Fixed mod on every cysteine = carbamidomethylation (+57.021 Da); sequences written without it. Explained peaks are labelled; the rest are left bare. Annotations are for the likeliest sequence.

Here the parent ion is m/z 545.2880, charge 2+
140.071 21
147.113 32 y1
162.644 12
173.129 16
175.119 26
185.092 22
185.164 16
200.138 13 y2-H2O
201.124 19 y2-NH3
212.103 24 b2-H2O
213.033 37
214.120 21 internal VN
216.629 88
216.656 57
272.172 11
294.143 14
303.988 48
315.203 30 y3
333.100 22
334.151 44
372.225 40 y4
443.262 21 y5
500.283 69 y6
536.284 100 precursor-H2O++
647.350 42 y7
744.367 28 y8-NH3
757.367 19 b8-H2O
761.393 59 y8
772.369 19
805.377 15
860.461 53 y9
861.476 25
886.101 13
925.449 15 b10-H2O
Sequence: QTVNFGAGPAK, 99%
PTMs: none
Calculated mass: 1088.5615 Da
Mass error: -0.0 ppm
Bond coverage: 8 of 10
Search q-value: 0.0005
Neutral mass: 1088.561 Da

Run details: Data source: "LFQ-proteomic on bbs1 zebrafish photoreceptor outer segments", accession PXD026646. This one is from Danio rerio. Sample details: material: photoreceptor outer segments (retina); genotype: bbs1 knockout; time: adult, 5 months; extract: sucrose gradient enriched outer segments. Peptides were generated by digestion with trypsin. The spectra come from Q Exactive HF, and fragmentation was by HCD.